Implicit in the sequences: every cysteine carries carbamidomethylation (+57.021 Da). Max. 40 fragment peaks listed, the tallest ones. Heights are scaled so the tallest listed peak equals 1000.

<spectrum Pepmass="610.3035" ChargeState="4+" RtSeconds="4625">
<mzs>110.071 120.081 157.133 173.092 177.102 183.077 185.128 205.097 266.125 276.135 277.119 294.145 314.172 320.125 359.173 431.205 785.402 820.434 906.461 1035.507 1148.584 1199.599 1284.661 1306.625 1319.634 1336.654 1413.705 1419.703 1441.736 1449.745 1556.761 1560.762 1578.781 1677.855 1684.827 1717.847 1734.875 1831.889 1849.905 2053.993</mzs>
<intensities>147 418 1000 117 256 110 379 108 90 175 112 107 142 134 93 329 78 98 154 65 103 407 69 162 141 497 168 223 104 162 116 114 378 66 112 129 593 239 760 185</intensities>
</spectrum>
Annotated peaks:
m/z 110.071: immonium H
m/z 120.081: immonium F
m/z 157.133: a2
m/z 177.102: int GF-28
m/z 185.128: b2
m/z 205.097: int GF
m/z 266.125: int HQ
m/z 276.135: y2-18
m/z 277.119: y2-17
m/z 294.145: y2
m/z 314.172: b3
m/z 320.125: int GFD
m/z 431.205: y3
m/z 820.434: y6
m/z 1199.599: y10
m/z 1319.634: y11-17
m/z 1336.654: y11
m/z 1449.745: y12
m/z 1560.762: y13-18
m/z 1578.781: y13
m/z 1677.855: y14
m/z 1717.847: y15-17
m/z 1734.875: y15
m/z 1831.889: y16-18
m/z 1849.905: y16
m/z 2053.993: y18
Peptide: AIEAGFDGVEIHGANHYLIHQF
Reliability: confident, 99%
Alternatives: nothing close
Mods: none
Calculated mass: 2437.1815 Da
Bond coverage: 13 of 21
Specificity: one end was not made by the enzyme

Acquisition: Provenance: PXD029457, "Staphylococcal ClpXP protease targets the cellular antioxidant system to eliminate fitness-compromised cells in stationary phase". The sample analysed here came from Staphylococcus aureus. Proteins were cut into peptides with trypsin. For these measurements the instrument was Orbitrap Fusion Lumos.